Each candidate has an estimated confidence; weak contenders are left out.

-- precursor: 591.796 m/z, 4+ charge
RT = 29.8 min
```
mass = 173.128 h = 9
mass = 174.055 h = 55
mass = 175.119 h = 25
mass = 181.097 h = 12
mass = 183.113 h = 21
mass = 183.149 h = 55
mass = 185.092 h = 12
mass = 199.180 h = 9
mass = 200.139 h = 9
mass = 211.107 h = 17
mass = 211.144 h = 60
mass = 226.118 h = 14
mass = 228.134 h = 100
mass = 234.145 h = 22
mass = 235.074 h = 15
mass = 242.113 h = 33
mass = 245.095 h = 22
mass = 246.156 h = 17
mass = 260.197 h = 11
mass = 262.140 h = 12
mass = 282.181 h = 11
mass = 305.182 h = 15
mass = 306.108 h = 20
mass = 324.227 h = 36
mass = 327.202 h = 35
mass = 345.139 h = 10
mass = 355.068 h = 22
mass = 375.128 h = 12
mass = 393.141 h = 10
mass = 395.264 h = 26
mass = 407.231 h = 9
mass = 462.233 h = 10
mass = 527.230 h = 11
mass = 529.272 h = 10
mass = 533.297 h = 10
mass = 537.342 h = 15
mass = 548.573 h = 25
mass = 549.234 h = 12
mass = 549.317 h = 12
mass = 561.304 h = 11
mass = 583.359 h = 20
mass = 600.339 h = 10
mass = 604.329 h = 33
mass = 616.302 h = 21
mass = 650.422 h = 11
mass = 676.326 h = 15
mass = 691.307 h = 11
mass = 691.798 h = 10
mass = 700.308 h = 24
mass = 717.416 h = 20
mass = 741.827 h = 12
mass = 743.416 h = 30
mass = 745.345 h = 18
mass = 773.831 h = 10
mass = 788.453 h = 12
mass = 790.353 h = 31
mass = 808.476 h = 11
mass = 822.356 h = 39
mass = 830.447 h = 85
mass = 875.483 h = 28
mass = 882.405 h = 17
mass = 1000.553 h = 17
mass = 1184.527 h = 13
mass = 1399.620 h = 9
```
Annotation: 234.145 = y2, 305.182 = y3, 529.272 = y5, 616.302 = y6, 745.345 = y7, 882.405 = y8, 1184.527 = y11, 1399.620 = y13, 700.308 = y13 2+, 773.831 = y14 2+, 822.356 = y15 2+, 548.573 = y15 3+, 228.134 = b2, 327.202 = b3, 537.342 = b5, 650.422 = b6, 691.307 = y13-H2O 2+, 691.798 = y13-NH3 2+, 741.827 = y14-CH4SO 2+, 790.353 = y15-CH4SO 2+, 211.107 = b2-NH3, 407.231 = b4-NH3, 200.139 = a2, 282.181 = int(LAP), 324.227 = int(PLL), 395.264 = int(PLLA)
Best candidate: LNVPLLAPM[+15.9949]SQSNTHESSHASK
Confidence in the match: firm
PTMs: oxidation on M9
Formula: C99H162N30O35S
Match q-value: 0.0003
Order not shown by the fragments: L1-N2, P4-L5, S10-Q11, S12-T14, S18-H19, S21-K22

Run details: The sample material stems from Saccharomyces cerevisiae. Conditions of this sample: material: purified Dot1p protein (gel band). Peptides were generated by digestion with trypsin. Source instrument: Q Exactive HF.